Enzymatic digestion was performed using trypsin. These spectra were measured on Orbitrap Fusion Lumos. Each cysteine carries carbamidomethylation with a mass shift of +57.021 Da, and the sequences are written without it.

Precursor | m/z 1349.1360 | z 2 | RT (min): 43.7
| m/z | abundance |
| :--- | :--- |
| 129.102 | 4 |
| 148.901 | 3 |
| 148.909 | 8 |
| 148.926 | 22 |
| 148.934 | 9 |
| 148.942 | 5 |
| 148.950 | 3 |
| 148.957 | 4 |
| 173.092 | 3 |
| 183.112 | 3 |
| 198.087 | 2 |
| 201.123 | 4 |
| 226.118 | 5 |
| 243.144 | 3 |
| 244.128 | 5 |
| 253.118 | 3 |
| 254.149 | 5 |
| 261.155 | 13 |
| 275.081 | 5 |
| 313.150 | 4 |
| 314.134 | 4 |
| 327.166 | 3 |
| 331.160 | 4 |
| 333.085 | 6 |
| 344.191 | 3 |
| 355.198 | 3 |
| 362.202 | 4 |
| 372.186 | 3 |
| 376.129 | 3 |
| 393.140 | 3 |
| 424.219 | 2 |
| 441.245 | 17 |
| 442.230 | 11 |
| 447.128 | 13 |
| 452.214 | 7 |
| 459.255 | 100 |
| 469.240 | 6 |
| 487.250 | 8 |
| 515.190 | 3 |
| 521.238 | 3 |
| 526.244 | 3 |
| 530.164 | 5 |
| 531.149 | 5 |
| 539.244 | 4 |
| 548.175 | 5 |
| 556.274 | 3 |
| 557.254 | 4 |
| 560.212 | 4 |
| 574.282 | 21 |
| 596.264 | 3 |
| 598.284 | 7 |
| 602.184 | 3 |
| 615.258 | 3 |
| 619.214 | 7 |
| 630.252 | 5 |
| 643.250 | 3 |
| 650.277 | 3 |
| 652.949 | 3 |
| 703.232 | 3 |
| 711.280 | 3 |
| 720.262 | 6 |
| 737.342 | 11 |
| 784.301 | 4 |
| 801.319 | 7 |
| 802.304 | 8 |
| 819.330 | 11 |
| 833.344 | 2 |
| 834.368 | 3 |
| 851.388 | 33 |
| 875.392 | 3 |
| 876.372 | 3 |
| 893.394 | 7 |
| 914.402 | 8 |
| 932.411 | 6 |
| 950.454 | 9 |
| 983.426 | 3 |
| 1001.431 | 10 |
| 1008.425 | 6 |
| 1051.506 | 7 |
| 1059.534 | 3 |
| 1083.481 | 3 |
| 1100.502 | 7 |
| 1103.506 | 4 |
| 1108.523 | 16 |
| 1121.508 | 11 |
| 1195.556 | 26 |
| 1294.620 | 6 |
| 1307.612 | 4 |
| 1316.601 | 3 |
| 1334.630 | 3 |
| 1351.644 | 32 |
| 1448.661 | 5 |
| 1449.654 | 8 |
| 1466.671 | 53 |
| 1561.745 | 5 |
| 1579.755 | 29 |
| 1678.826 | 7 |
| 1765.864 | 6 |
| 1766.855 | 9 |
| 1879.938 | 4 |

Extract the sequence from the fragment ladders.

Precursor (2+) at m/z 1349.1360: neutral mass 2696.257 Da.

y series, read from the C-terminus, beginning at water plus a proton (19.018):
y2 261.155: +242.137 = possibly E + L/I, or K + N (order not shown)
y3 362.202: +101.047 = T
y4 459.255: +97.053 = P
y5 574.282: +115.027 = D
y6 737.342: +163.060 = Y
y7 851.388: +114.046 = N
y8 950.454: +99.066 = V
y9 1051.506: +101.052 = T
y10 1108.523: +57.017 = G
y11 1195.556: +87.033 = S
y12 1294.620: +99.064 = V
y13 1351.644: +57.024 = G
y14 1466.671: +115.027 = a gap consistent with D
y15 1579.755: +113.084 = L/I
y16 1678.826: +99.071 = V
y17 1765.864: +87.038 = S
From: last y ion; to: whole peptide (MH+); difference: 931.40 = a gap that this step does not resolve

With a proton (1.007) as the starting point, the b ladder from the N-terminus reads:
b2 201.123: +200.116 = possibly L/I + S, or T + V (order not shown)
b 487.250: +286.127 = a gap that this step does not resolve
b 819.330: +332.080 = a gap that this step does not resolve
b 932.411: +113.081 = L/I

Combined: {200.116}{286.127}{332.080}LSVL{115.027}GVSGTVNYDPT{242.137}. These steps give only the mass of each gap. L stands for leucine or isoleucine, which have the same mass.

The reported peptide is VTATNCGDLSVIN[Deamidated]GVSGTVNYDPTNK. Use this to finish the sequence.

VT weighs 200.116, for the gap of 200.116.
ATN weighs 286.128, for the gap of 286.127.
C[Carbamidomethyl]GD weighs 332.079, for the gap of 332.080.
N[Deamidated] weighs 115.027, for the gap of 115.027.
NK weighs 242.138, for the gap of 242.137.
Total: 2696.260 Da calculated, 2696.257 Da from the precursor.

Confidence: 0.99
Fragment matches:
  261.155 y_2+
  362.202 y_3+
  459.255 y_4+
  574.282 y_5+
  737.342 y_6+
  851.388 y_7+
  950.454 y_8+
  1051.506 y_9+
  1108.523 y_10+
  1195.556 y_11+
  1294.620 y_12+
  1351.644 y_13+
  1466.671 y_14+
  1579.755 y_15+
  1678.826 y_16+
  1765.864 y_17+
  201.123 b_2+
  487.250 b_5+
  819.330 b_8+
  932.411 b_9+
  129.102 y_1-H2O+
  243.144 y_2-H2O+
  244.128 y_2-NH3+
  344.191 y_3-H2O+
  441.245 y_4-H2O+
  442.230 y_4-NH3+
  556.274 y_5-H2O+
  557.254 y_5-NH3+
  834.368 y_7-NH3+
  1334.630 y_13-NH3+
  1448.661 y_14-H2O+
  1449.654 y_14-NH3+
  1561.745 y_15-H2O+
  183.112 b_2-H2O+
  254.149 b_3-H2O+
  355.198 b_4-H2O+
  469.240 b_5-H2O+
  630.252 b_6-NH3+
  801.319 b_8-H2O+
  802.304 b_8-NH3+
  914.402 b_9-H2O+
  1001.431 b_10-H2O+
  1100.502 b_11-H2O+
  173.092 TA internal
  275.081 NC internal
  313.150 PTN internal
  314.134 DPT internal
  333.085 CGD internal
  372.186 GTVN internal
  376.129 TNC internal
  393.140 NYD internal
  447.128 NCGD internal
  1766.855 y_17+ 13C